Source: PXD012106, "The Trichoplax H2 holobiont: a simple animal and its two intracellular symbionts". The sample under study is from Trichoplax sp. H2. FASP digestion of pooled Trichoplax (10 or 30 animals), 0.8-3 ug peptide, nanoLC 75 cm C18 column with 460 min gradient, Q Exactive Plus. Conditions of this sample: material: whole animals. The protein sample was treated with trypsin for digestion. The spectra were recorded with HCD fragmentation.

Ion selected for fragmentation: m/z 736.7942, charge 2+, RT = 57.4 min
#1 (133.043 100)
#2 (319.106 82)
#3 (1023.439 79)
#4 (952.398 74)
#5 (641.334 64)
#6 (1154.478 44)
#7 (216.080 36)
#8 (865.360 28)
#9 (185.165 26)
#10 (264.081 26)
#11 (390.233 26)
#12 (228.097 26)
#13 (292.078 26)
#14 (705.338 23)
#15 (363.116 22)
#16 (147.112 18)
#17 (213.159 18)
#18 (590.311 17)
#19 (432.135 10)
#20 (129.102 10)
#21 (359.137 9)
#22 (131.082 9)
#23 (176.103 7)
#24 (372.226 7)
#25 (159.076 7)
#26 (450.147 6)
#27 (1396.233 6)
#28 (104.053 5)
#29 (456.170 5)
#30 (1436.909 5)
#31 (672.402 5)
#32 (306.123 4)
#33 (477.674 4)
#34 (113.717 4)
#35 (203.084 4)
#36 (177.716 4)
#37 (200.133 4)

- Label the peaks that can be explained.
  147.11 (y1), 390.23 (y4), 590.31 (y6), 705.34 (y7), 952.40 (y9), 1023.44 (y10), 1154.48 (y11), 159.08 (b2), 319.11 (b3), 450.15 (b4), 129.10 (y1-H2O), 372.23 (y4-H2O), 432.14 (b4-H2O), 131.08 (a2), 203.08 (internal MA), 264.08 (internal C(cam)M-CO), 292.08 (internal C(cam)M), 363.12 (internal AC(cam)M), 104.05 (immonium M), 133.04 (immonium C(cam))

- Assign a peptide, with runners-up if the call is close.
  SAC(cam)MASC(cam)DAEGSVK
Confidence in the match: very strong, 99%
Close rivals: -

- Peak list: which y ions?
  y1, y4, y6, y7, y9, y10 and y11.

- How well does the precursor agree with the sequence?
  Computed m/z 736.7944, giving -0.2 ppm error.

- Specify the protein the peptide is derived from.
  Pre-mRNA processing factor 4 (PRP4)-like domain-containing protein (TRIADDRAFT_21736, B3RNA4, Trichoplax adhaerens), residues 257 to 270.

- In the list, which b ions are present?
  b2, b3 and b4.